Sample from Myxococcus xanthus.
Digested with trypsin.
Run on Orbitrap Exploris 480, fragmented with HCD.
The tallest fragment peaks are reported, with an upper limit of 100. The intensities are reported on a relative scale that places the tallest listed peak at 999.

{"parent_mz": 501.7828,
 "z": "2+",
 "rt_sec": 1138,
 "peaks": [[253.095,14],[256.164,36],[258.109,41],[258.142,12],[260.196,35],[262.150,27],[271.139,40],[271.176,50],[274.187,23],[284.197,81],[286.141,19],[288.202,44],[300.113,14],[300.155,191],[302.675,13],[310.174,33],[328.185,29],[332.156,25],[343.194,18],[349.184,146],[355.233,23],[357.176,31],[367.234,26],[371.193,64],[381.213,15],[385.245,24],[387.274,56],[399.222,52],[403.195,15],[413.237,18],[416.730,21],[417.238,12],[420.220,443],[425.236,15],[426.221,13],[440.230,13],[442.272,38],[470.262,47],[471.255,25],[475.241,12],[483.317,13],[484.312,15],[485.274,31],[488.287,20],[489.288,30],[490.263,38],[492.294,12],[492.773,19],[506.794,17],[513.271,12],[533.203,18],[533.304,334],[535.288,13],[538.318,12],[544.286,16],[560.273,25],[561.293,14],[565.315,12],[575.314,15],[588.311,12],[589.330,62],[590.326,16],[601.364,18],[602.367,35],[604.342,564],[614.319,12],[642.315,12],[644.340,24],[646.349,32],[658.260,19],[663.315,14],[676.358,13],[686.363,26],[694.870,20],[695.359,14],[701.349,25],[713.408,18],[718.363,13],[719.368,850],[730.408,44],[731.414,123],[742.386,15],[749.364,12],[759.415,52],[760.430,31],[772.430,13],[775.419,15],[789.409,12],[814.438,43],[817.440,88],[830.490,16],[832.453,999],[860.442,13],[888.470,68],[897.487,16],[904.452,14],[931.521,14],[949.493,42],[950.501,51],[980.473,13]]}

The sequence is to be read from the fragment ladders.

For precursor m/z 501.7828 and charge 2+: neutral mass 1001.551 Da.

y ions, from the C-terminus, starting at water plus a proton (19.018):
y2 262.150: +243.132 = a gap that may be D + K, or R + S (this step gives no order)
y3 349.184: +87.034 = S
y4 420.220: +71.036 = A
y5 533.304: +113.084 = L/I
y6 604.342: +71.038 = A
y7 719.368: +115.026 = D
y8 832.453: +113.085 = L/I
y9 931.521: +99.068 = V
End of the y ladder to MH+: 71.04 = A

We read the b series from the N-terminus, starting from a proton (1.007):
b(n) 284.197: +283.190 = residues not identified by this step
b(n) 399.222: +115.025 = D
b(n) 470.262: +71.040 = A

These steps get as far as AVLDALAS(243.132 Da), leaving the gaps open. L = Leu or Ile.

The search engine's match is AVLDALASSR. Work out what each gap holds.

243.132: SR, 243.133 by calculation
The peptide's calculated mass is 1001.551 Da.

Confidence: 99%
Labelled peaks: y2 at 262.150, y3 at 349.184, y4 at 420.220, y5 at 533.304, y6 at 604.342, y6^2 at 302.675, y7 at 719.368, y8 at 832.453, y8^2 at 416.730, y9 at 931.521, b3 at 284.197, b4 at 399.222, b5 at 470.262, y3-17 at 332.156, y4-17 at 403.195, y8-18 at 814.438, b4-18 at 381.213, precursor-18^2 at 492.773, int(ALA) at 256.164, int(LDA) at 300.155, int(VLD) at 328.185, int(DALA) at 371.193, int(LDAL) at 413.237